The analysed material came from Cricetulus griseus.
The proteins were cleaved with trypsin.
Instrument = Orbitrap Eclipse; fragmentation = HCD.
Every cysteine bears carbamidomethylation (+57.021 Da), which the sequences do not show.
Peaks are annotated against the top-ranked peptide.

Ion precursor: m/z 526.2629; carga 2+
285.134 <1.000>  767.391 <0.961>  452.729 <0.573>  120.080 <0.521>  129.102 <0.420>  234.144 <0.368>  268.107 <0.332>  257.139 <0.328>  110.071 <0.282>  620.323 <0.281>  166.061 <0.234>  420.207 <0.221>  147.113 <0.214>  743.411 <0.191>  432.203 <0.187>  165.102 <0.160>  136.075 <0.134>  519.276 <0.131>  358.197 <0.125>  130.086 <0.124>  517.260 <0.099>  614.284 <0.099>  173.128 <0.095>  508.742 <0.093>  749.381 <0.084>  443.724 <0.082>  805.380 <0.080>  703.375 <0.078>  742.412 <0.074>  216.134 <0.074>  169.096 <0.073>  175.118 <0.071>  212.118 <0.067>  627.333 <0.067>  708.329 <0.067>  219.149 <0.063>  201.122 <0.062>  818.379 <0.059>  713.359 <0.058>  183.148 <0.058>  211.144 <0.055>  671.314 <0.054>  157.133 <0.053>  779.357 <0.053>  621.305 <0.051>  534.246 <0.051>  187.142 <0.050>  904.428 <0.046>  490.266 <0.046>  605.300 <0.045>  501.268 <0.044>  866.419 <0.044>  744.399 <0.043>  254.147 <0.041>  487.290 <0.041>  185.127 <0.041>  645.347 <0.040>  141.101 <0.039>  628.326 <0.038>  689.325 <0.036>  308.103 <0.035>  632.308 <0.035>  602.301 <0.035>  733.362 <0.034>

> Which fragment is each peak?
imm(H) (110.071), imm(F) (120.080), y1-H2O (129.102), y1-NH3 (130.086), y1 (147.113), int(TV-CO) (173.128), int(TV) (201.122), y2-H2O (216.134), y2 (234.144), a2 (257.139), b2 (285.134), y4 (420.207), b3 (432.203), y8-H2O^2+ (443.724), y8^2+ (452.729), y5-H2O (501.268), prec-H2O^2+ (517.260), y5 (519.276), y6 (620.323), y7-H2O (749.381), y7 (767.391), b7 (818.379)

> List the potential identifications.
FHFTVGESK (confidence 99%)

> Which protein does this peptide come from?
Succinate dehydrogenase [ubiquinone] flavoprotein subunit, mitochondrial (Sdha, A0A3L7I877), residues 33 to 41; it is shared, with other genes numbering 1.

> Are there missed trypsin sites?
Count: 0.

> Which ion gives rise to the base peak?
m/z 285.134: b2, the first 2 residues (FH), charge 1+.